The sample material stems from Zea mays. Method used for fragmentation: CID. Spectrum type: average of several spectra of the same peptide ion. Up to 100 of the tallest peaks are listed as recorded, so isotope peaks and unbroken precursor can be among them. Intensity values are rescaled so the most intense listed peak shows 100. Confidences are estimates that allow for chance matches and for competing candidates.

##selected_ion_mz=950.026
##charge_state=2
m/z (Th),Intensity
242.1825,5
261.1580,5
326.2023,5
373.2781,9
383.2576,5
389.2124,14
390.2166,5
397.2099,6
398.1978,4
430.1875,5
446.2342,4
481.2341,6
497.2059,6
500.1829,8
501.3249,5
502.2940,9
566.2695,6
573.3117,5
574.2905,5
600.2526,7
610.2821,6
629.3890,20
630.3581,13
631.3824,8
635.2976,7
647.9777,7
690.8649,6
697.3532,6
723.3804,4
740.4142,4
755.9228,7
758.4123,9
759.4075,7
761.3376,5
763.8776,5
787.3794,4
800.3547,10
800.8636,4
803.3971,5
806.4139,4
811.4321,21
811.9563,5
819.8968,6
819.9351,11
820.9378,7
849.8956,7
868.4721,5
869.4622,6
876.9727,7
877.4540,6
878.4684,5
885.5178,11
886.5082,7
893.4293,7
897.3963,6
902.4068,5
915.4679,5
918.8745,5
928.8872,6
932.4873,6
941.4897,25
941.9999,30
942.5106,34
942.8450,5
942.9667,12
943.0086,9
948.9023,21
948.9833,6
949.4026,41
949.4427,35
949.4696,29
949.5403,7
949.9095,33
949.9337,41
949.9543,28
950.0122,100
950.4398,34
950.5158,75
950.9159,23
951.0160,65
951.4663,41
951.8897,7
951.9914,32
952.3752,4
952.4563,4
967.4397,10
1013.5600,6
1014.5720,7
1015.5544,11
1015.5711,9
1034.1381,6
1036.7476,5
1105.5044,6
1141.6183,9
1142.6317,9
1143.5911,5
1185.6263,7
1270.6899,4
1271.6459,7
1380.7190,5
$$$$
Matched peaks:
* 242.1825 = y2-H2O
* 261.1580 = b2
* 373.2781 = y3
* 389.2124 = b3
* 390.2166 = b3 13C
* 501.3249 = y4
* 502.2940 = b4
* 629.3890 = y5
* 630.3581 = b5
* 690.8649 = y11-NH3++
* 740.4142 = b6-H2O
* 755.9228 = y12++
* 758.4123 = b6
* 759.4075 = b6 13C
* 811.4321 = y13-NH3++
* 819.9351 = y13++
* 868.4721 = b7-H2O
* 869.4622 = b7-NH3
* 885.5178 = y7
* 886.5082 = y7 13C
* 941.4897 = precursor-NH3++
* 941.9999 = precursor-NH3++ 13C
* 942.5106 = precursor-NH3++ 13C2
* 943.0086 = precursor-NH3++ 13C3
* 950.0122 = precursor++
* 950.5158 = precursor++ 13C
* 951.0160 = precursor++ 13C2
* 1013.5600 = y8
* 1014.5720 = y8 13C
* 1015.5711 = y8 13C2
* 1141.6183 = y9
* 1142.6317 = y9 13C
* 1380.7190 = b11-H2O
Best match: FLQLQQQQQQQQILK (0.99)
Modified residues: none; Explained intensity: 45%